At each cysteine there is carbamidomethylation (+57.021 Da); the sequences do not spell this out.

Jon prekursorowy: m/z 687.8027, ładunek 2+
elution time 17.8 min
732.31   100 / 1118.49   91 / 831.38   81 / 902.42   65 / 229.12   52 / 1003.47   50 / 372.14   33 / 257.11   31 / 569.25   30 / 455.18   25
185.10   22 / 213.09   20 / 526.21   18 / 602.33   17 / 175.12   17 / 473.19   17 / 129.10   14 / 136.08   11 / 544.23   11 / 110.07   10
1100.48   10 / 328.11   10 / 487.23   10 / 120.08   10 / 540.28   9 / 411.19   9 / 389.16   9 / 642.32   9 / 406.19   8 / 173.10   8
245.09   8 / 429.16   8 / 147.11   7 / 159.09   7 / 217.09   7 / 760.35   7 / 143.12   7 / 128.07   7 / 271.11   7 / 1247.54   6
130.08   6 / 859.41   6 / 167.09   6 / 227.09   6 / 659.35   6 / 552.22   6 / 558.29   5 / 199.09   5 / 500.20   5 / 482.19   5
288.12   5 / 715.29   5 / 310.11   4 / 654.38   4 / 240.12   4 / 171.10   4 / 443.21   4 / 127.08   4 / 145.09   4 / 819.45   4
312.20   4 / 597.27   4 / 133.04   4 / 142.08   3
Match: [Delta:H(2)C(2)]-TEDTAVYYCAR
ID confidence: 0.85
Modifications: an acetaldehyde adduct on the N-terminus; Calculated monoisotopic mass: 1373.5922 Da; Mass error: -1.0 ppm; Matched intensity: 70%; Cleavages seen: 9 of 10; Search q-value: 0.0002; Precursor neutral mass: 1373.591 Da
Peak labels: 175.12 is y1, 406.19 is y3, 569.25 is y4, 732.31 is y5, 831.38 is y6, 902.42 is y7, 1003.47 is y8, 1118.49 is y9, 1247.54 is y10, 128.07 is b1, 257.11 is b2, 372.14 is b3, 473.19 is b4, 544.23 is b5, 389.16 is y3-NH3, 552.22 is y4-NH3, 715.29 is y5-NH3, 1100.48 is y9-H2O, 455.18 is b4-H2O, 526.21 is b5-H2O, 229.12 is a2, 288.12 is DTA internal, 133.04 is imm(C(cam)), 136.08 is imm(Y)

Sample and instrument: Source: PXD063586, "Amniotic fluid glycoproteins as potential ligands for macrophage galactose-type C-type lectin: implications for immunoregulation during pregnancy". This sample is of Homo sapiens origin. Experimental condition: material: amniotic fluid. The digestion used trypsin. MS instrument: Orbitrap Exploris 480.